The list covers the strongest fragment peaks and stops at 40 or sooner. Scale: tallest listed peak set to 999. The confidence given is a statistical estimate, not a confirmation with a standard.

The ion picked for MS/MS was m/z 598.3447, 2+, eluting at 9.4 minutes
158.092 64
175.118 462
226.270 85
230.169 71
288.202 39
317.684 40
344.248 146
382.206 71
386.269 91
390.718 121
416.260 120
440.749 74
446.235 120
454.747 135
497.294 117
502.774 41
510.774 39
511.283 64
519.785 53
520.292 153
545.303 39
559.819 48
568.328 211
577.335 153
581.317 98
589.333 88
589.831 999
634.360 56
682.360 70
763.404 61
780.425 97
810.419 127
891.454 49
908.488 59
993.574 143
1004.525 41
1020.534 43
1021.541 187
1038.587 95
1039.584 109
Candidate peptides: {"[TMT6plex]-RQHEQLR": "high"}
Modified residues: a TMT 6/10/11-plex tag on the N-terminus | Matched intensity: 61% | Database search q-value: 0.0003 | Protein: Cytoplasmic dynein 1 heavy chain 1 (DYNC1H1, Q14204) | Organism: Homo sapiens | Order taken from the database: none
Fragment ions:
  175.118 y1 +R
  288.202 y2 +L
  416.260 y3 +Q
  545.303 y4 +E
  682.360 y5 +H
  810.419 y6 +Q
  386.269 b1 +[TMT6plex]-R
  780.425 b4 +QHE
  390.718 b4 2+
  908.488 b5 +Q
  454.747 b5 2+
  158.092 y1-NH3
  634.360 b3-NH3
  763.404 b4-NH3
  382.206 b4-NH3 2+
  891.454 b5-NH3
  446.235 b5-NH3 2+
  502.774 b6-NH3 2+
  589.333 precursor-H2O 2+
  589.831 precursor-NH3 2+
  230.169 cleaved tag

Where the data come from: The sample analysed here came from Homo sapiens. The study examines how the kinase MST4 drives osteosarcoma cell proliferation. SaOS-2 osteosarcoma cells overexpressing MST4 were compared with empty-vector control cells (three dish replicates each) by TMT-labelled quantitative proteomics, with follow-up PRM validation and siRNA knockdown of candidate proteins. Cell pellets lysed in SDT buffer, FASP trypsin digestion, TMT 6-plex labelling, high-pH reverse-phase fractionation, nanoLC C18 separation, Orbitrap data-dependent top10 HCD acquisition in positive mode. Conditions of this sample: strain: SaOS-2; material: osteosarcoma cells; tmt mix: MST4 overexpression and empty vector control, three replicates each. The digest was prepared with trypsin. Run on Orbitrap Fusion, fragmented with HCD.